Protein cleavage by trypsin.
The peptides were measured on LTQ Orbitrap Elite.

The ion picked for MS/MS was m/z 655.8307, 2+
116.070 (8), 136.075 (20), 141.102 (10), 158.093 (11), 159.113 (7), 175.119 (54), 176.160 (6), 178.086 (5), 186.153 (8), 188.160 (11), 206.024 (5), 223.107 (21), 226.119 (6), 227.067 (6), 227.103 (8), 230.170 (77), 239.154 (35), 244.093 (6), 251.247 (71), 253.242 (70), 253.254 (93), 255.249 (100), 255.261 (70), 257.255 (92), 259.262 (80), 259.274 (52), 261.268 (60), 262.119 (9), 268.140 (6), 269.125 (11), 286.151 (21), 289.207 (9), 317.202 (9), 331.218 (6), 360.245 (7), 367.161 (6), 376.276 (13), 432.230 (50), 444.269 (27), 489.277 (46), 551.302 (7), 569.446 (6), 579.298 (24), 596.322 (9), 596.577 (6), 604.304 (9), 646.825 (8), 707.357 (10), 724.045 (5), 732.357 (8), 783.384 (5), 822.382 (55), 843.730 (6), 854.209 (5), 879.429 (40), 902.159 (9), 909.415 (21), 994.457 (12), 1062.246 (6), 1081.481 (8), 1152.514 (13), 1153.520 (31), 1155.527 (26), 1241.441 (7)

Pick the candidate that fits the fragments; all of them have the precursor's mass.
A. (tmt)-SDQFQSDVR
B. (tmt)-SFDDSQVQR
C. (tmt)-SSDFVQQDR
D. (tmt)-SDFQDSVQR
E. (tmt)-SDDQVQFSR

Answer: D ((tmt)-SDFQDSVQR). b and y ions matched: 7 for A, 6 for B, 3 for C, 12 for D and 5 for E.

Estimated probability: 0.99
Fragment annotation:
158.093,y1-NH3
175.119,y1
230.170,intact tag
286.151,y2-NH3
289.207,a1
317.202,b1
432.230,b2
489.277,y4
551.302,a3
579.298,b3
604.304,y5
646.825,p-H2O²⁺
707.357,b4
732.357,y6
822.382,b5
879.429,y7
909.415,b6
994.457,y8